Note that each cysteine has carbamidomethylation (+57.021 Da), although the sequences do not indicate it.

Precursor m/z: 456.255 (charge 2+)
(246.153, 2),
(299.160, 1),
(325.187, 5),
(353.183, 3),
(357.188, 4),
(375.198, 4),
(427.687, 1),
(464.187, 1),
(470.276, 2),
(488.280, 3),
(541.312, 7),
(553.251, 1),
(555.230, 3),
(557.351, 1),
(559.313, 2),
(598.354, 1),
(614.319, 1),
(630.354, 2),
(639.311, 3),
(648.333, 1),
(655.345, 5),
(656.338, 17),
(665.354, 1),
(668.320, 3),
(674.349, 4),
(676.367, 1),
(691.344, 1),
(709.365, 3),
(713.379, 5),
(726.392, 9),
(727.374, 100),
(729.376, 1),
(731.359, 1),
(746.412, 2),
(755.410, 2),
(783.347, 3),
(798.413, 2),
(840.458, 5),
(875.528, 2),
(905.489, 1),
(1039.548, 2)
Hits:
1. AIAN[Ammonia-loss]ALEAR (0.75)
Measured neutral mass: 910.495 Da
Peak labels: 246.153: y2; 325.187: a4; 353.183: b4; 357.188: y3-H2O; 375.198: y3; 470.276: y4-H2O; 488.280: y4; 541.312: y5-H2O; 559.313: y5; 639.311: y6-NH3; 648.333: b7-H2O; 656.338: y6; 709.365: y7-H2O; 727.374: y7; 840.458: y8

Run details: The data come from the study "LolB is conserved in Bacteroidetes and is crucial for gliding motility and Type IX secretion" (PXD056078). Source organism: Flavobacterium johnsoniae. The sample was digested using trypsin. Data acquired on timsTOF Pro.